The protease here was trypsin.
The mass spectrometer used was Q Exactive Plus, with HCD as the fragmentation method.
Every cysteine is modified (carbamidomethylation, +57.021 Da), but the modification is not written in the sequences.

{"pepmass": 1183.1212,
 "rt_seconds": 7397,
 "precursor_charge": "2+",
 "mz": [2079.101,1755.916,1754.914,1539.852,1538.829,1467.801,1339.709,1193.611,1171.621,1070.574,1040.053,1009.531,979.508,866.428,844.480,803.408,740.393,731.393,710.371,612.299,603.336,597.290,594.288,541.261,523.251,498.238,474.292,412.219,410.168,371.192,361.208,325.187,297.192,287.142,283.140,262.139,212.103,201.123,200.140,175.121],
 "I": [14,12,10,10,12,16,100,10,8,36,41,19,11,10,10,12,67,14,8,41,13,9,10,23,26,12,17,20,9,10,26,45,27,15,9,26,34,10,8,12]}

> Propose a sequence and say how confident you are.
[+42.0106]-MIPGGLSEAKPATPEIQEIVDK
Confidence: firm

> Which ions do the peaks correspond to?
y2 = 262.139, y3 = 361.208, y4 = 474.292, y5 = 603.336, y6 = 731.393, y7 = 844.480, y9 = 1070.574, y10 = 1171.621, y12 = 1339.709, y13 = 1467.801, y14 = 1538.829, y16 = 1754.914, y20 = 2079.101, y20^2+ = 1040.053, b2 = 287.142, b5 = 498.238, int. AK = 200.140, int. LS = 201.123, int. PGG = 212.103, int. AKP = 297.192, int. IPGG = 325.187, int. EIQ = 371.192, int. PGGLS = 412.219, int. PGGLSE = 541.261, int. PEIQE = 597.290, int. PEIQEI = 710.371, y16 isotope = 1755.916